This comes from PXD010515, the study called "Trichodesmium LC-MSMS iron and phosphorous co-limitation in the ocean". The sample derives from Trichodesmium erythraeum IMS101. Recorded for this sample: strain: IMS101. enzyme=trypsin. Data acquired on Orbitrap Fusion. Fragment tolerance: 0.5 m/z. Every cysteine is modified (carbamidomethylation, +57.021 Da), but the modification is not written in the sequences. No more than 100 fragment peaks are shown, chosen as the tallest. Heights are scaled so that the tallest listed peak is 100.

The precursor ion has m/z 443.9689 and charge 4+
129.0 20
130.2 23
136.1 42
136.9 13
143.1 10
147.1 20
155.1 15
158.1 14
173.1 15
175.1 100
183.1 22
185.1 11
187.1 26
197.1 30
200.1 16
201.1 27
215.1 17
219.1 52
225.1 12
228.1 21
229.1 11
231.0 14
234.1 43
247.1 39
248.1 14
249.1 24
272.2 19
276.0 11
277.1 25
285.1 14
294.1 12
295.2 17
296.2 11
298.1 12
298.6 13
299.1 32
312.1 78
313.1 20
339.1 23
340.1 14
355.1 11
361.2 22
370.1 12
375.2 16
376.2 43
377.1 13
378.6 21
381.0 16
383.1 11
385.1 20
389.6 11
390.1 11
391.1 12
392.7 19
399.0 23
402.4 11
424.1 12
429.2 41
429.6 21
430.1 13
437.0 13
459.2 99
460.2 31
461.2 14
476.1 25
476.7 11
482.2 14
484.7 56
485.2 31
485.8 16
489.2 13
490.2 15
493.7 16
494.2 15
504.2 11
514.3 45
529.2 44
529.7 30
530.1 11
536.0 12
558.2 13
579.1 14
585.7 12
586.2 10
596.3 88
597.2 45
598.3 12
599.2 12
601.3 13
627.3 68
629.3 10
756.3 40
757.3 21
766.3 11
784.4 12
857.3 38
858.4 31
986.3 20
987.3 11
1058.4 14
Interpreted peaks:
175.1	y1 +R
312.1	y2 +H
459.2	y3 +F
596.3	y4 +H
756.3	y5 +C
857.3	y6 +T
986.3	y7 +E
493.7	y7++
529.2	y8++ +A
585.7	y9++ +L
247.1	b2 +VF
376.2	b3 +E
489.2	b4 +I
158.1	y1-NH3
294.1	y2-H2O
219.1	a2
429.2	y10+++ or y6++
377.1	b3 isotope
460.2	y3 isotope
597.2	y4 isotope
757.3	y5 isotope
987.3	y7 isotope
Putative peptide: VFEINLAETCHFHR (confidence 99%)
PTMs: only the fixed ones
Mass error: +0.0 ppm
Cleavages seen: 12 of 13
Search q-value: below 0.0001
From protein: Protein tas (Tery_3126, Q10ZR6)
Protein positions: 216-229
Organism: Trichodesmium erythraeum